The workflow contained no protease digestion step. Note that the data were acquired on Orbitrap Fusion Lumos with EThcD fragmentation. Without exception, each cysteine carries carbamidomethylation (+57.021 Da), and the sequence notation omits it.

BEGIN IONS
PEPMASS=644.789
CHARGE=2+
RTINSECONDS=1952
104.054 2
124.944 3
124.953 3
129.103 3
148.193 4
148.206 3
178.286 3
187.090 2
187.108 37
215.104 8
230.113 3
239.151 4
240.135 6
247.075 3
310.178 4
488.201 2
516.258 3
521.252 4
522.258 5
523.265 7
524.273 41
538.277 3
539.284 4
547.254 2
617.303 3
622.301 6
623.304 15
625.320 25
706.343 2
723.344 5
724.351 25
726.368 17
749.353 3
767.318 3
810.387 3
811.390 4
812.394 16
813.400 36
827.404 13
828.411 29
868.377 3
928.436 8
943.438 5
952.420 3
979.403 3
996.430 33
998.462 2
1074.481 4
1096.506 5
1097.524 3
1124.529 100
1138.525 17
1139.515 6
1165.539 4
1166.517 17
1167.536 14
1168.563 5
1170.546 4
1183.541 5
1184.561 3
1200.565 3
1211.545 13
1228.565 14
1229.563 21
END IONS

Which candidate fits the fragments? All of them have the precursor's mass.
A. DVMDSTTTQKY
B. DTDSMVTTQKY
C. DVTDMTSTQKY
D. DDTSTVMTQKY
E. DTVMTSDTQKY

A, DVMDSTTTQKY.

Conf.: near certain
Fragment matches: 310.178 y2 +KY, 539.284 y4 +TQ, 828.411 y7 +STT, 943.438 y8 +D, 1074.481 y9 +M, 523.265 z4, 812.394 z7 +STT, 215.104 b2 +DV, 979.403 b9, 767.318 c7, 868.377 c8 +T, 996.430 c9 +Q, 1124.529 c10 +K, 522.258 y4-NH3, 623.304 y5-NH3, 724.351 y6-NH3, 811.390 y7-NH3, 524.273 z4+H, 625.320 z5+H, 726.368 z6+H, 813.400 z7+H, 187.108 a2, 230.113 int TQ, 247.075 int MD, 104.054 M immonium